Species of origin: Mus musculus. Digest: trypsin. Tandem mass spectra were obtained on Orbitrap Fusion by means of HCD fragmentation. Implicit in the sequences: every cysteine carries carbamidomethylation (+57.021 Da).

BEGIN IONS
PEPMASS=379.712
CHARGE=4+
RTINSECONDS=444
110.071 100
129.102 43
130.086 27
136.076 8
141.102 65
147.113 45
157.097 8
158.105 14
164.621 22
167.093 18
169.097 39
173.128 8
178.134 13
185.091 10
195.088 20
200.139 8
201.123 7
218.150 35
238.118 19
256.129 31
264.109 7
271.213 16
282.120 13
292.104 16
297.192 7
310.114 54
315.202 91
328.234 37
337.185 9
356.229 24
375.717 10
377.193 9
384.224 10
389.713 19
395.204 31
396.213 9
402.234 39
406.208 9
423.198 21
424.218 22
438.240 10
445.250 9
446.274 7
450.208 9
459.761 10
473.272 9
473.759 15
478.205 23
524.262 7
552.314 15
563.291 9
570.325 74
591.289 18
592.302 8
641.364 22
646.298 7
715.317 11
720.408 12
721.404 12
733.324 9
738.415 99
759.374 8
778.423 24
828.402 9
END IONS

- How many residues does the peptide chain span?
  14 residues.

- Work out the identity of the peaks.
  147.113	y1 +K
218.150	y2 +A
315.202	y3 +P
158.105	y3 2+
402.234	y4 +S
473.272	y5 +A
570.325	y6 +P
738.415	y8 +PA
524.262	y11 2+ +DGH
356.229	b2 +K[GG]L
641.364	b5 +LDG
778.423	b6 +H
389.713	b6 2+
438.240	b7 2+ +P
473.759	b8 2+ +A
129.102	y1-H2O
130.086	y1-NH3
200.139	y2-H2O
201.123	y2-NH3
297.192	y3-H2O
384.224	y4-H2O
552.314	y6-H2O
720.408	y8-H2O
328.234	a2
141.102	PA-CO internal
157.097	SP-CO internal
167.093	GH-CO internal
169.097	PA internal
185.091	SP internal
195.088	GH internal
238.118	PAS-H2O internal
256.129	PAS internal
310.114	DGH internal
337.185	PAPA internal
423.198	LDGH internal
424.218	PAPAS internal
110.071	H immonium

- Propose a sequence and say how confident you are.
  K[GG]LLDGHPAPASPAK 0.99